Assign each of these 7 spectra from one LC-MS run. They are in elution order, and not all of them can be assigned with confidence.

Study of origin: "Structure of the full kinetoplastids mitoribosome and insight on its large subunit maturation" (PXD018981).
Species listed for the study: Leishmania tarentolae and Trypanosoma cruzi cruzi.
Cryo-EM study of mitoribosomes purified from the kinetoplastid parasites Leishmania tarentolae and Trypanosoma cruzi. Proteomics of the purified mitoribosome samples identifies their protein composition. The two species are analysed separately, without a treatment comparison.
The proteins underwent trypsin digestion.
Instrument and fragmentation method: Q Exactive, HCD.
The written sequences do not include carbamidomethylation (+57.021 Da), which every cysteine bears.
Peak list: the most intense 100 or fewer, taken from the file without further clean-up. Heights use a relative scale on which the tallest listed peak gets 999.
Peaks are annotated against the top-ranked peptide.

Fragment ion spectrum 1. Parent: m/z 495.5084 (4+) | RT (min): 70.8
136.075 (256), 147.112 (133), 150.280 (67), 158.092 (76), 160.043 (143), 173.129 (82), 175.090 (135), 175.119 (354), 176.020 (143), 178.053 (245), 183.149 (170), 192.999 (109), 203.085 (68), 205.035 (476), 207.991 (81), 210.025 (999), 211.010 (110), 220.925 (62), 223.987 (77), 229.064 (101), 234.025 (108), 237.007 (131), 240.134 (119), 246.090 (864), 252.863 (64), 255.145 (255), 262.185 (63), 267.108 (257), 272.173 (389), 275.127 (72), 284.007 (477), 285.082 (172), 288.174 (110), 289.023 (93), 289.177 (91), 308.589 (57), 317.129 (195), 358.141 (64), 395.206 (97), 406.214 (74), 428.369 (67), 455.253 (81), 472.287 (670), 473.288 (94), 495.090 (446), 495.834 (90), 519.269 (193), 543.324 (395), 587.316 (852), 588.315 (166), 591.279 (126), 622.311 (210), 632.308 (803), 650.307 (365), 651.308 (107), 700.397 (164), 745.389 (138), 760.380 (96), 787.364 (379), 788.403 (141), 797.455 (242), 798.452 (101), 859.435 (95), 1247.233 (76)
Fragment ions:
| m/z | ion |
|---|---|
| 175.119 | y1 |
| 272.173 | y2 |
| 472.287 | y4 |
| 587.316 | y5 |
| 700.397 | y6 |
| 797.455 | y7 |
| 519.269 | b4 |
| 650.307 | b5 |
| 787.364 | b6 |
| 591.279 | b9^2+ |
| 158.092 | y1-NH3 |
| 255.145 | y2-NH3 |
| 455.253 | y4-NH3 |
| 632.308 | b5-H2O |
| 622.311 | a5 |
| 175.090 | int. AM-CO |
| 203.085 | int. AM |
| 267.108 | int. HE |
| 275.127 | int. HH |
| 395.206 | int. HEK |
| 136.075 | immonium Y |
| 473.288 | y4 isotope |
| 588.315 | y5 isotope |
| 651.308 | b5 isotope |
| 798.452 | y7 isotope |
ID: RQYAMHHEKPLDSLPR via the M+1 peak (99%)
Calculated monoisotopic mass: 1977.0003 Da

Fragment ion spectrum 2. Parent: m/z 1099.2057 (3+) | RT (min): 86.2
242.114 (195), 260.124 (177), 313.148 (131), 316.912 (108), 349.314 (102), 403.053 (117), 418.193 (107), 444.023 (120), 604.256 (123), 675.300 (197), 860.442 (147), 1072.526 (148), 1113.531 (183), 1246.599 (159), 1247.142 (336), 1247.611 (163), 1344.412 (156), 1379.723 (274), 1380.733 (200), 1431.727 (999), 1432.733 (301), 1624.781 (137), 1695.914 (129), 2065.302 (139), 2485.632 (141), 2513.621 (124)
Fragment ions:
| m/z | ion |
|---|---|
| 860.442 | y7 |
| 1072.526 | y9 |
| 1379.723 | y12 |
| 260.124 | b3 |
| 418.193 | b5 |
| 604.256 | b7 |
| 675.300 | b8 |
| 242.114 | b3-H2O |
| 313.148 | b4-H2O |
| 1380.733 | y12 isotope |
ID: SATASDAAQPSLIGDTDGEKPPIPDKETPTER via the M+1 peak (60%)

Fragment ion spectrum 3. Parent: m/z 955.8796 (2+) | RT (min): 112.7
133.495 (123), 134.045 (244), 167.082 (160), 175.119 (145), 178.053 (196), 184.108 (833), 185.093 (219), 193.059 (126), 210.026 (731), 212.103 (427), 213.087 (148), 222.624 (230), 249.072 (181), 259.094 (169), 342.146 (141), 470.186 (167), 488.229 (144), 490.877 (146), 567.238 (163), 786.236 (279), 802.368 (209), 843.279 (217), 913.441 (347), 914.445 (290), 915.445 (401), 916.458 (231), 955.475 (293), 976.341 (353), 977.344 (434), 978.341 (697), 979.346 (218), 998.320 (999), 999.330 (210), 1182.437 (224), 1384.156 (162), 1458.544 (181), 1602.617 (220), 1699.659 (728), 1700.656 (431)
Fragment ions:
| m/z | ion |
|---|---|
| 134.045 | y1 |
| 249.072 | y2 |
| 786.236 | y7 |
| 998.320 | y9 |
| 1182.437 | y11 |
| 1458.544 | y13 |
| 1602.617 | y15 |
| 1699.659 | y16 |
| 212.103 | b2 |
| 913.441 | b9 |
| 184.108 | a2 |
| 167.082 | int. PS-H2O |
| 185.093 | int. PS |
| 213.087 | int. PD |
| 259.094 | int. EE |
| 914.445 | b9 isotope |
| 999.330 | y9 isotope |
| 1700.656 | y16 isotope |
ID: NPPSGFEAIPDAGEEEDD plus a sodium ion in place of a proton (+21.982 Da), site not determined (40%)

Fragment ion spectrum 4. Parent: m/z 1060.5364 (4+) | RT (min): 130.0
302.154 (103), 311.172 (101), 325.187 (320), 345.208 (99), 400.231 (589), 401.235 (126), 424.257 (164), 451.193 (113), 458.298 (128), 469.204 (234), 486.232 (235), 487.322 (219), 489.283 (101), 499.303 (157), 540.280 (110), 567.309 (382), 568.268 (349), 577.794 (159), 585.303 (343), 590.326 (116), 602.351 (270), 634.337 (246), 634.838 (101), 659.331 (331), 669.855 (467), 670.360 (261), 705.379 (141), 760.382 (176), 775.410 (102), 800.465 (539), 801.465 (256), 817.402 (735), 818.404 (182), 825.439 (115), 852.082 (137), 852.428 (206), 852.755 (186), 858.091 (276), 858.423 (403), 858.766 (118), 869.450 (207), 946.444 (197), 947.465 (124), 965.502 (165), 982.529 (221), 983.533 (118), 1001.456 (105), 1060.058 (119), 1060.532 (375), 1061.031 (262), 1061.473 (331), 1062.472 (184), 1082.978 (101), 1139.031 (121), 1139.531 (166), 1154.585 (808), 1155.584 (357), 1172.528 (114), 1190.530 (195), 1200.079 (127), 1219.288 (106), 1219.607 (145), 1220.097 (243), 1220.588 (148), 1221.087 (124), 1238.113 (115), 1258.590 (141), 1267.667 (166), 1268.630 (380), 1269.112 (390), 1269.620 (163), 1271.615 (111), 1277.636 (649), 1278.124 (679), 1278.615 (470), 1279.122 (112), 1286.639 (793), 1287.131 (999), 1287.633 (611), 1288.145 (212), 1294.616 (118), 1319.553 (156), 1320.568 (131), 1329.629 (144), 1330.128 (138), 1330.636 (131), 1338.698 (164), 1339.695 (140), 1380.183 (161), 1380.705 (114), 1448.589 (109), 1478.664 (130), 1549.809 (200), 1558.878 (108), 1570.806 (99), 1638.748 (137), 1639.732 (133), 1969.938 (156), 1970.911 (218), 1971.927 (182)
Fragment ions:
| m/z | ion |
|---|---|
| 487.322 | y3 |
| 602.351 | y4 |
| 1238.113 | y21^2+ |
| 1286.639 | y22^2+ |
| 858.091 | y22^3+ |
| 486.232 | b6 |
| 585.303 | b7 |
| 869.450 | b10 |
| 982.529 | b11 |
| 1154.585 | b13 |
| 1267.667 | b14 |
| 1338.698 | b15 |
| 1277.636 | y22-H2O^2+ |
| 469.204 | b6-NH3 |
| 568.268 | b7-NH3 |
| 852.428 | b10-NH3 |
| 965.502 | b11-NH3 |
| 1549.809 | b18-H2O |
| 858.423 | y22^3+ isotope |
| 983.533 | b11 isotope |
| 1155.584 | b13 isotope |
| 1287.131 | y22^2+ isotope |
| 1287.633 | y22^2+ 2nd isotope |
| 1288.145 | y22^2+ 3rd isotope |
| 1339.695 | b15 isotope |
ID: VGGSANVGNLLGDLAAASVPPPSTHQEGEQTPQEVLDDRRR via the M+1 peak (90%)
Calculated monoisotopic mass: 4237.1112 Da

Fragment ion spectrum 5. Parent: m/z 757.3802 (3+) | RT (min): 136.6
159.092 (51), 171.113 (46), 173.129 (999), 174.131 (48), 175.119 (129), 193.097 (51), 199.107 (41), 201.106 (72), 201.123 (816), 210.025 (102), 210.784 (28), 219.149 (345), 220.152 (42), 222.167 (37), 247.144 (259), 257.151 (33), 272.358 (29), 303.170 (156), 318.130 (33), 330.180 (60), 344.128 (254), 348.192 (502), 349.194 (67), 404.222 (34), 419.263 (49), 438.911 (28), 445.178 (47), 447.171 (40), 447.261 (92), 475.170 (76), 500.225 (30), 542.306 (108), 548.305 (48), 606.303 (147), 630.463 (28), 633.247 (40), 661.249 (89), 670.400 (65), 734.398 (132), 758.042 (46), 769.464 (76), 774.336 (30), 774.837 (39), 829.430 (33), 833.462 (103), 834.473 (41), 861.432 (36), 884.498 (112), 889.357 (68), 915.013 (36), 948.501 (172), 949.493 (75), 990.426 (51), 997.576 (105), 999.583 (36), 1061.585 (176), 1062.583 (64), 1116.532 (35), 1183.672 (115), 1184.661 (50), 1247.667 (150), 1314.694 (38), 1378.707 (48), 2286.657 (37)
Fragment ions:
| m/z | ion |
|---|---|
| 175.119 | y1 |
| 606.303 | y5 |
| 734.398 | y6 |
| 833.462 | y7 |
| 948.501 | y8 |
| 1061.585 | y9 |
| 1247.667 | y10 |
| 1378.707 | y11 |
| 201.123 | b2 |
| 348.192 | b3 |
| 447.261 | b4 |
| 548.305 | b5 |
| 542.306 | y5-CH4SO |
| 670.400 | y6-CH4SO |
| 769.464 | y7-CH4SO |
| 884.498 | y8-CH4SO |
| 997.576 | y9-CH4SO |
| 1314.694 | y11-CH4SO |
| 330.180 | b3-H2O |
| 173.129 | a2 |
| 419.263 | a4 |
| 171.113 | int. TP-CO |
| 199.107 | int. TP |
| 219.149 | int. FV-CO |
| 247.144 | int. FV |
| 318.130 | int. MW |
| 344.128 | int. PMD |
| 445.178 | int. TPMD |
| 475.170 | int. PMDM |
| 661.249 | int. PMDMW |
| 774.336 | int. PMDMWL |
| 159.092 | immonium W |
| 174.131 | a2 isotope |
| 220.152 | int. FV-CO isotope |
| 349.194 | b3 isotope |
| 834.473 | y7 isotope |
| 1062.583 | y9 isotope |
ID: SLFVTPMDMWLDVKGM(+15.99)QVR via the M+1 peak (99%)
Calculated monoisotopic mass: 2268.1105 Da

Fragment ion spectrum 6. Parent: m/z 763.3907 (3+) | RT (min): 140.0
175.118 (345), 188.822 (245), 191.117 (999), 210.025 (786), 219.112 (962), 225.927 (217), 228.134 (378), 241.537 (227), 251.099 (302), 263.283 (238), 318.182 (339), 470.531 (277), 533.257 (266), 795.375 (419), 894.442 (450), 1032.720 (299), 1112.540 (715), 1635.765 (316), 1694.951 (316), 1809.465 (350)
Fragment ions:
| m/z | ion |
|---|---|
| 175.118 | y1 |
| 795.375 | y6 |
| 894.442 | y7 |
| 1112.540 | y9 |
| 219.112 | b2 |
| 318.182 | b3 |
| 191.117 | a2 |
| 228.134 | int. VQ |
ID: AFVQLVDAMTVAFVEEQPHR via the M+1 peak (90%)
Calculated monoisotopic mass: 2286.1467 Da

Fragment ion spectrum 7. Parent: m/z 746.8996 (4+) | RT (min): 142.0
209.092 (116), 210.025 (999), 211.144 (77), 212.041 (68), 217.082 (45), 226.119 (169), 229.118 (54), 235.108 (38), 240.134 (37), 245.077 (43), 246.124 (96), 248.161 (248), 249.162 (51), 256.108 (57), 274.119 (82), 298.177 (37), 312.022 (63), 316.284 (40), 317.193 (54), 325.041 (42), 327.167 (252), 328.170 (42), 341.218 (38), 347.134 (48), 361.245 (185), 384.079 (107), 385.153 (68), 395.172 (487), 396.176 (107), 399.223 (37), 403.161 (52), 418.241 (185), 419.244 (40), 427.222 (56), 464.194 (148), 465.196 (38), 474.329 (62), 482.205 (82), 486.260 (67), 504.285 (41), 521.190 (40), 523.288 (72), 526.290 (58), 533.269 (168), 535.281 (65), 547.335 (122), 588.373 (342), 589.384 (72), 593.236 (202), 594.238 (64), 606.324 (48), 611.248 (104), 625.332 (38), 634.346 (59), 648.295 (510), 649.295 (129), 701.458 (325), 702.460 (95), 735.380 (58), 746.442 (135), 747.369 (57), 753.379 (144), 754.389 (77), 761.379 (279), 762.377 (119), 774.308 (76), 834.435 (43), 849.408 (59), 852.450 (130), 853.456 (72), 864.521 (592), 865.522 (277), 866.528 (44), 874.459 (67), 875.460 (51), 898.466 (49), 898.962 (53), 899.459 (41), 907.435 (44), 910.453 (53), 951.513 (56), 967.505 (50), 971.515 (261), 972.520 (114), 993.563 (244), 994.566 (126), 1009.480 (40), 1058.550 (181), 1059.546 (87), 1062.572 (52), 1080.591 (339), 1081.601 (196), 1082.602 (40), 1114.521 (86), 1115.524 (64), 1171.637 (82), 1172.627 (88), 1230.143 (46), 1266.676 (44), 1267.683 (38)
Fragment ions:
| m/z | ion |
|---|---|
| 317.193 | y3 |
| 418.241 | y4 |
| 533.269 | y5 |
| 648.295 | y6 |
| 761.379 | y7 |
| 874.459 | y8 |
| 971.515 | y9 |
| 486.260 | y9^2+ |
| 1058.550 | y10 |
| 1171.637 | y11 |
| 910.453 | y16^2+ |
| 951.513 | b9 |
| 298.177 | int. TPV |
| 327.167 | int. PQT |
| 399.223 | int. TPVT |
| 427.222 | int. PVTE |
| 521.190 | int. DEFE |
| 523.288 | int. PQTPV |
| 526.290 | int. PVTEV |
| 328.170 | int. PQT isotope |
| 419.244 | y4 isotope |
| 649.295 | y6 isotope |
| 762.377 | y7 isotope |
| 875.460 | y8 isotope |
| 972.520 | y9 isotope |
| 1059.546 | y10 isotope |
ID: VVPQTPVTEVIDEFEKLSPLIDDTAAR via the M+2 peak (99%)
Calculated monoisotopic mass: 2981.5597 Da